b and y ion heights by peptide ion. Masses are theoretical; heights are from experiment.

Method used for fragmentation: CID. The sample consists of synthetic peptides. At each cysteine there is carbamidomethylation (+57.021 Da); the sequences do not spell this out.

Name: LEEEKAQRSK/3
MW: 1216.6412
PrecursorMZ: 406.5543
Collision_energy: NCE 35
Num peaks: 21
147.11 1 y1
234.14 1 y2
243.13 21 b2
295.17 3 y5²⁺
315.16 1 b5²⁺
359.22 6 y6²⁺
372.18 2 b3
390.25 2 y3
414.71 4 b7²⁺
423.74 13 y7²⁺
488.26 100 y8²⁺
492.76 1 b8²⁺
501.22 1 b4
518.30 1 y4
536.28 1 b9²⁺
552.79 80 y9²⁺
589.34 2 y5
629.31 1 b5
700.35 1 b6
717.44 1 y6
828.41 1 b7

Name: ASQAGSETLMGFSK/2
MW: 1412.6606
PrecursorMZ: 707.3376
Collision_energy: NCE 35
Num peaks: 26
234.14 13 y2
287.14 10 b3
358.17 24 b4
381.21 13 y3
392.21 1 y7²⁺
415.19 7 b5
438.23 58 y4
502.23 7 b6
564.27 2 y11²⁺
569.28 83 y5
628.30 46 y12²⁺
631.27 9 b7
671.82 8 y13²⁺
682.36 19 y6
732.32 7 b8
783.41 33 y7
845.40 15 b9
912.45 27 y8
976.44 27 b10
999.48 32 y9
1033.46 8 b11
1056.50 100 y10
1127.54 47 y11
1180.53 27 b12
1255.60 1 y12
1267.56 8 b13

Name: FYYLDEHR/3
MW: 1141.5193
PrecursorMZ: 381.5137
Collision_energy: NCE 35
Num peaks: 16
156.59 6 y2²⁺
175.12 14 y1
278.63 3 y4²⁺
311.14 65 b2
312.18 25 y2
416.70 7 y6²⁺
441.22 10 y3
474.20 7 b3
484.71 3 b7²⁺
498.23 100 y7²⁺
556.25 55 y4
587.29 3 b4
669.33 16 y5
702.31 14 b5
831.36 1 b6
832.39 1 y6

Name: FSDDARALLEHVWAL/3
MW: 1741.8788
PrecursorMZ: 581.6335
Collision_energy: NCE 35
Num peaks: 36
203.14 3 y2
235.11 2 b2
313.18 1 y5²⁺
346.65 1 b6²⁺
350.13 1 b3
377.70 1 y6²⁺
382.17 1 b7²⁺
389.22 1 y3
434.24 1 y7²⁺
438.71 2 b8²⁺
465.16 3 b4
488.29 1 y4
490.78 1 y8²⁺
495.26 1 b9²⁺
536.20 1 b5
559.78 2 b10²⁺
604.35 1 y10²⁺
625.35 1 y5
628.31 2 b11²⁺
639.87 5 y11²⁺
677.84 13 b12²⁺
692.30 1 b6
697.38 3 y12²⁺
754.90 28 y13²⁺
763.34 1 b7
770.88 37 b13²⁺
798.41 14 y14²⁺
806.40 100 b14²⁺
867.47 2 y7
876.42 1 b8
980.56 1 y8
989.51 1 b9
1051.59 1 y9
1118.55 1 b10
1207.69 1 y10
1255.61 1 b11

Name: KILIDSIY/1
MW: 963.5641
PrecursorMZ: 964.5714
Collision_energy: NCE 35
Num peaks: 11
295.17 1 y2
355.27 2 b3
382.20 1 y3
468.35 8 b4
497.22 1 y4
583.38 19 b5
610.31 1 y5
670.41 17 b6
723.39 2 y6
783.50 100 b7
836.48 1 y7

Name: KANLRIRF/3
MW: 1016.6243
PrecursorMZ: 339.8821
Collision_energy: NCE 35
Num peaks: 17
161.60 1 y2²⁺
166.09 1 y1
200.14 1 b2
214.14 1 b4²⁺
218.14 1 y3²⁺
292.19 1 b5²⁺
296.19 1 y4²⁺
322.19 3 y2
352.73 1 y5²⁺
409.75 13 y6²⁺
427.27 6 b4
435.27 3 y3
445.27 100 y7²⁺
583.37 1 b5
591.37 1 y4
696.45 1 b6
818.50 1 y6

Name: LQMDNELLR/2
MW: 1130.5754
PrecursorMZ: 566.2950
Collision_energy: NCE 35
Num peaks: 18
175.12 2 y1
242.15 26 b2
288.20 6 y2
373.19 4 b3
380.20 1 y6²⁺
401.29 6 y3
445.72 2 y7²⁺
488.22 4 b4
509.75 10 y8²⁺
530.33 3 y4
602.26 1 b5
644.37 7 y5
731.30 1 b6
759.40 19 y6
844.39 2 b7
890.44 100 y7
957.47 2 b8
1018.50 1 y8

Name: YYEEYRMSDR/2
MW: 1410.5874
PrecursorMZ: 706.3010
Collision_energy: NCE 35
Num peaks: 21
290.15 2 y2
327.13 8 b2
377.18 3 y3
414.20 20 y6²⁺
456.18 3 b3
478.72 20 y7²⁺
508.22 16 y4
518.22 4 b7²⁺
543.24 7 y8²⁺
585.22 5 b4
619.25 2 b9²⁺
624.77 10 y9²⁺
664.32 2 y5
748.28 2 b5
827.38 3 y6
904.38 11 b6
1035.42 3 b7
1085.47 1 y8
1122.46 2 b8
1237.48 100 b9
1248.53 1 y9

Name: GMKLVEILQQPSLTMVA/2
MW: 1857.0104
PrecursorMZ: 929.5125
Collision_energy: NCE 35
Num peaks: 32
317.16 1 b3
320.16 2 y3
421.21 4 y4
430.25 3 b4
529.32 10 b5
534.30 2 y5
619.35 1 b11²⁺
621.33 1 y6
658.36 15 b6
718.38 98 y7
719.41 37 b13²⁺
769.93 15 b14²⁺
771.44 64 b7
835.45 39 b15²⁺
835.48 39 y15²⁺
846.44 33 y8
884.53 95 b8
884.99 95 b16²⁺
974.50 30 y9
1012.59 35 b9
1087.58 39 y10
1140.64 100 b10
1200.67 10 y11
1237.70 4 b11
1324.73 2 b12
1329.71 12 y12
1428.78 5 y13
1437.81 10 b13
1538.86 5 b14
1541.86 1 y14
1669.90 1 b15
1669.96 1 y15

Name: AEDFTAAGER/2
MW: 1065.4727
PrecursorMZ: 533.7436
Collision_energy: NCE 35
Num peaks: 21
175.12 4 y1
201.09 27 b2
252.13 1 y5²⁺
304.16 5 y2
316.11 30 b3
361.18 53 y3
376.19 1 y7²⁺
432.22 56 y4
433.70 12 y8²⁺
463.18 22 b4
498.23 3 y9²⁺
503.26 64 y5
564.23 22 b5
604.30 75 y6
635.27 27 b6
706.30 28 b7
751.37 36 y7
763.33 4 b8
866.40 100 y8
892.37 5 b9
995.44 1 y9

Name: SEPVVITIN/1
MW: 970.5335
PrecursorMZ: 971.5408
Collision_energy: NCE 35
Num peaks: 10
314.13 2 b3
413.20 3 b4
460.28 3 y4
512.27 17 b5
559.34 3 y5
625.36 55 b6
658.41 1 y6
726.40 38 b7
755.47 25 y7
839.49 100 b8

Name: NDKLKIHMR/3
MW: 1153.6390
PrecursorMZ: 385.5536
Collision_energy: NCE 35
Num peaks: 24
153.58 1 y2²⁺
175.12 10 y1
179.59 1 b3²⁺
222.11 36 y3²⁺
230.08 10 b2
236.13 1 b4²⁺
278.65 40 y4²⁺
300.18 2 b5²⁺
306.16 26 y2
342.70 18 y5²⁺
358.17 8 b3
399.24 44 y6²⁺
425.25 10 b7²⁺
443.22 42 y3
463.29 100 y7²⁺
471.26 10 b4
490.77 8 b8²⁺
520.81 88 y8²⁺
556.30 20 y4
599.35 9 b5
684.40 5 y5
712.44 3 b6
797.48 3 y6
849.49 1 b7